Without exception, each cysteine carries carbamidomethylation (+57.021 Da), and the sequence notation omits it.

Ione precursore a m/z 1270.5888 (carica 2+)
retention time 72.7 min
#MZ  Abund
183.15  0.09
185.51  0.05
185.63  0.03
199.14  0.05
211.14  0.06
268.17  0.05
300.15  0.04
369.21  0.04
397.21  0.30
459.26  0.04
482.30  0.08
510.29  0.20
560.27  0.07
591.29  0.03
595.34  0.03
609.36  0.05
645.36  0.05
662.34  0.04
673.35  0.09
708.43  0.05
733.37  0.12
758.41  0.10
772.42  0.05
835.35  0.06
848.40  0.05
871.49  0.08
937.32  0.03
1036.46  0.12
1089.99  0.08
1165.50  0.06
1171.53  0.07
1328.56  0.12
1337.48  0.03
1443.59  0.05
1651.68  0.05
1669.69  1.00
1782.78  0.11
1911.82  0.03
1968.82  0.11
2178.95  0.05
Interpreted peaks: 591.29: y5 | 662.34: y6 | 733.37: y7 | 848.40: y8 | 1036.46: y10 | 1165.50: y11 | 1328.56: y12 | 1443.59: y13 | 1669.69: y15 | 835.35: y15 2+ | 1782.78: y16 | 1911.82: y17 | 1968.82: y18 | 2178.95: y20 | 1089.99: y20 2+ | 1171.53: y21 2+ | 199.14: b2 | 459.26: b4 | 758.41: b7 | 871.49: b8 | 1651.68: y15-H2O | 183.15: internal-PI-CO | 211.14: internal-PI | 268.17: internal-PIG | 300.15: internal-IGE | 397.21: internal-PIGE | 510.29: internal-PIGEI
Top candidate: VVYPIGEIPEDYEGMDAAEESVK - confident, 99%
Molecular formula: C112H170N24O41S
Error: -1.8 ppm
Matched intensity: 83%
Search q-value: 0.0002
Protein: Phosphoglycerate kinase (pgk, D8DY78)
Residues: 299-321

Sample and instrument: Source species: Segatella baroniae B14. Sample conditions: strain: B14; material: cells; medium: M2-B. Protein digestion was performed with trypsin. Fragmentation: HCD; instrument: Q Exactive HF.